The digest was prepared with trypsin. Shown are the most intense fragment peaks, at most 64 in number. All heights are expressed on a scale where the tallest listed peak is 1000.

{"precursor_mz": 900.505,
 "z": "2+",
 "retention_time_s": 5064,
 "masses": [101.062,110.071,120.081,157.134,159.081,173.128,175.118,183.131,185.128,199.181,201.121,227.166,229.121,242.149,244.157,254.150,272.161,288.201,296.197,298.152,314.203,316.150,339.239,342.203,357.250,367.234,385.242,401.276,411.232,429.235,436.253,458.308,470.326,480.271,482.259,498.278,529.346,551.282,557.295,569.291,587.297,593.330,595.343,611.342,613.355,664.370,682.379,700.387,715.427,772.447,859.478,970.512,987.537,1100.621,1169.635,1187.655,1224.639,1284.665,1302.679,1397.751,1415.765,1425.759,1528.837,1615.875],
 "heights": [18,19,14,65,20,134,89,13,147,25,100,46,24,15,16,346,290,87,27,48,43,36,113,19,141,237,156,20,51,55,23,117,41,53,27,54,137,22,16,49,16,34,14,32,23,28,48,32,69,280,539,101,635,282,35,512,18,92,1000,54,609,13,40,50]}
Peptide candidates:
1. LASIIDSLQSGWAGILR	very high, 99%
Modified residues: none; Formula: C81H134N22O24; Bond coverage: 14 of 16; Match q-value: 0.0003; Observed mass: 1798.995 Da; Stretches of unproven order: L1-A2, G14-I15
Matched peaks: 175.118 y1, 288.201 y2, 458.308 y4, 529.346 y5, 715.427 y6, 772.447 y7, 859.478 y8, 987.537 y9, 1100.621 y10, 1187.655 y11, 1302.679 y12, 1415.765 y13, 1528.837 y14, 1615.875 y15, 185.128 b2, 272.161 b3, 385.242 b4, 613.355 b6, 700.387 b7, 970.512 y9-NH3, 1169.635 y11-H2O, 1284.665 y12-H2O, 1397.751 y13-H2O, 254.150 b3-H2O, 367.234 b4-H2O, 595.343 b6-H2O, 682.379 b7-H2O, 157.134 a2, 357.250 a4, 173.128 internal SI-CO, 201.121 internal SI, 242.149 internal LQ, 316.150 internal IDS, 342.203 internal IID, 429.235 internal SIID